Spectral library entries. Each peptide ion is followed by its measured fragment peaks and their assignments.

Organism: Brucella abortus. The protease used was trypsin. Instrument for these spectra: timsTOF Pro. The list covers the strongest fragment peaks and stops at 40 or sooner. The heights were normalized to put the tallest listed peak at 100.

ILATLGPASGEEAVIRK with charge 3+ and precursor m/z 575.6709
(227.177 7%) <b2>; (231.104 7%); (299.171 6%); (381.251 9%) <b4-H2O>; (414.127 6%)
(443.584 7%); (466.341 7%); (468.251 8%); (469.160 6%); (494.941 6%)
(496.217 8%); (525.343 6%); (542.714 7%); (545.673 10%); (569.815 6%) <y11-H2O^2>
(570.318 12%); (570.341 10%); (578.825 19%) <y11^2>; (586.402 5%) <y5>; (590.822 11%)
(598.828 8%) <y12-NH3^2>; (611.246 6%); (614.814 6%); (650.930 6%); (655.362 9%) <y13-NH3^2>
(678.867 6%); (714.400 20%) <y14^2>; (723.898 6%); (731.896 7%); (749.915 58%) <y15^2>
(798.462 6%); (825.203 8%); (844.503 10%) <y7>; (901.507 14%) <y8>; (949.455 6%)
(1213.658 100%) <y12>; (1326.739 36%) <y13>; (1480.823 21%) <y15-H2O>; (1499.832 28%); (1611.908 23%) <y16>
How sure: almost certain

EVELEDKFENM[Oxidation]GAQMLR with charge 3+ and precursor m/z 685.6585
(229.118 8%) <b2>; (321.095 5%); (340.150 20%) <b3-H2O>; (342.156 5%); (358.183 5%)
(419.243 9%) <y3>; (451.695 5%); (453.237 8%) <b4-H2O>; (456.680 5%); (460.210 5%) <y8-NH3^2>
(468.724 8%) <y8^2>; (471.247 11%) <b4>; (476.221 5%); (493.941 5%); (519.256 5%) <int. KFEN>
(540.735 6%); (547.305 20%) <y4>; (563.301 7%); (569.249 5%); (582.279 6%) <b5-H2O>
(601.781 5%); (603.939 6%); (670.817 8%) <y11^2>; (673.300 5%); (674.325 7%)
(675.368 27%) <y6>; (679.386 6%); (680.322 11%); (681.795 8%) <b11-H2O^2>; (691.356 37%)
(728.347 18%) <y12^2>; (728.844 20%) <y12^2+i>; (763.321 10%); (793.828 6%); (896.431 5%)
(964.466 8%); (1437.650 18%) <y12-H2O>; (1584.723 64%) <y13>; (1697.802 54%) <y14>; (1826.840 100%) <y15>
How sure: highly likely

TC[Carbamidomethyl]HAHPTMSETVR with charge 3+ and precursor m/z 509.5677
(306.110 6%); (308.136 8%); (328.150 33%); (346.162 7%) <int. HAH>; (358.204 8%)
(369.135 14%) <int. C[Carbamidomethyl]HA>; (375.234 8%) <y3>; (385.669 6%); (394.171 5%) <b7-H2O^2>; (394.674 6%)
(397.130 8%); (399.145 13%) <b3>; (470.182 33%) <b4>; (503.568 8%) <precursor-H2O^3>; (504.280 15%) <y4>
(506.197 9%) <int. C[Carbamidomethyl]HAH>; (534.193 6%); (579.246 25%) <a5>; (589.234 10%) <b5-H2O>; (591.309 47%) <y5>
(607.241 28%) <b5>; (705.318 7%) <y6-NH3>; (712.822 9%); (722.350 58%) <y6>; (771.318 11%)
(805.379 13%); (823.399 37%) <y7>; (833.369 7%); (833.384 7%); (902.436 11%) <y8-H2O>
(920.450 100%) <y8>; (1039.495 8%) <y9-H2O>; (1057.511 42%) <y9>; (1128.549 11%) <y10>; (1247.609 7%)
(1265.609 47%) <y11>; (1407.627 12%) <y12-H2O>; (1425.640 17%) <y12>; (1510.682 14%); (1526.694 31%) <precursor>
How sure: almost certain